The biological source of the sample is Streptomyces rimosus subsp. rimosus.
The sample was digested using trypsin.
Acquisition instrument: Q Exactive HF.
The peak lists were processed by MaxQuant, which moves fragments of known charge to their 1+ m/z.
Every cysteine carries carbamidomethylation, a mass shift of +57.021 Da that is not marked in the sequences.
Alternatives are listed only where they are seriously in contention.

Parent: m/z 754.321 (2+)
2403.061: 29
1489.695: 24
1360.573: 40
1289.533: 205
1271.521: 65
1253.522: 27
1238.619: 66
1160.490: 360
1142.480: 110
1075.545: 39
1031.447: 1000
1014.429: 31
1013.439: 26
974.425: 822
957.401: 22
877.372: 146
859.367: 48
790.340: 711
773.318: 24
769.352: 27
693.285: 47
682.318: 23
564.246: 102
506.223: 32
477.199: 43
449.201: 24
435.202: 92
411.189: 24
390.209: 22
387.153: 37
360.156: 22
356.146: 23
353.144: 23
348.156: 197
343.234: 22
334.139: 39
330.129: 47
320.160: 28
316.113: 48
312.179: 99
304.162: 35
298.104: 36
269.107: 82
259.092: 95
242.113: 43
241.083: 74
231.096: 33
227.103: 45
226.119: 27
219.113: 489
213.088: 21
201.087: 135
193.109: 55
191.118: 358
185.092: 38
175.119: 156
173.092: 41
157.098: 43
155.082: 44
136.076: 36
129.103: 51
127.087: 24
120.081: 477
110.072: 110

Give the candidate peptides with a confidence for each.
FAEEGPSPEEMER (0.99)

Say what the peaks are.
120.081 is Imm-F, 127.087 is int(GP-CO), 155.082 is int(GP), 157.098 is int(PS-CO), 173.092 is int(AE-CO), 175.119 is y1, 185.092 is int(PS), 191.118 is a2, 201.087 is int(AE), 219.113 is b2, 227.103 is int(PE), 231.096 is int(EE-CO), 241.083 is int(EE-H2O), 242.113 is int(GPS), 259.092 is int(EE), 298.104 is int(EEG-H2O), 304.162 is y2, 316.113 is int(EEG), 320.160 is a3, 330.129 is int(AEE), 348.156 is b3, 356.146 is int(PEE), 387.153 is int(AEEG), 411.189 is int(PSPE), 435.202 is y3, 449.201 is a4, 477.199 is b4, 564.246 is y4, 693.285 is y5, 773.318 is y6-NH3, 790.340 is y6, 859.367 is y7-H2O, 877.372 is y7, 957.401 is y8-NH3, 974.425 is y8, 1013.439 is y9-H2O, 1014.429 is y9-NH3, 1031.447 is y9, 1142.480 is y10-H2O, 1160.490 is y10, 1271.521 is y11-H2O, 1289.533 is y11, 1360.573 is y12